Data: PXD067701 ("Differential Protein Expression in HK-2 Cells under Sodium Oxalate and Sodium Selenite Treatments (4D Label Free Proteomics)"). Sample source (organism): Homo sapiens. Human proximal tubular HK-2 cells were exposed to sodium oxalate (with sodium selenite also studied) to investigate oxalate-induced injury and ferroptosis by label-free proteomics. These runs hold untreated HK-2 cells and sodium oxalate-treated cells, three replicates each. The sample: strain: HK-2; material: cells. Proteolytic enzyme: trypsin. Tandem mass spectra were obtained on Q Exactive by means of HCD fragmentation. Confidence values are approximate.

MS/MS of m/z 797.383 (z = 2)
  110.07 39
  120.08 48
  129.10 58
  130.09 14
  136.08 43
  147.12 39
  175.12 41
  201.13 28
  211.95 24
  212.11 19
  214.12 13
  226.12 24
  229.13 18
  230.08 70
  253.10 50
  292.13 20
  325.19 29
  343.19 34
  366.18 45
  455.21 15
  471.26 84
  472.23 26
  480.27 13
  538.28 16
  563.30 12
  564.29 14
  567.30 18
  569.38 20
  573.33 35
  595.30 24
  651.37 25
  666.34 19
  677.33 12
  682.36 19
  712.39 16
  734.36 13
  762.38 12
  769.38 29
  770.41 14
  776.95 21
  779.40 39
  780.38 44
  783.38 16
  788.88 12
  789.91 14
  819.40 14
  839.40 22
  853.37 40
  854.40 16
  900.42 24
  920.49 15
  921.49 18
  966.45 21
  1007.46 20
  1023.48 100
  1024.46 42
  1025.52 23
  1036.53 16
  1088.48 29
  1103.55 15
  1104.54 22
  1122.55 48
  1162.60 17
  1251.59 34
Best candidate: DNIEVGIC[Carbamidomethyl]NEAGFR
ID confidence: very high, 99%
Modified residues: carbamidomethylation on C8; Intensity explained: 24%; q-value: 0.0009; Protein's organism: Homo sapiens; Measured neutral mass: 1592.751 Da; Peptide ends: one end was not made by the enzyme; Residues the ladder does not order: D1-N2, C8-F13
Peak labels: 120.08 imm. F, 175.12 y1, 230.08 b2, 853.37 y7, 966.45 y8, 1023.48 y9, 1104.54 y10-H2O, 1122.55 y10, 1251.59 y11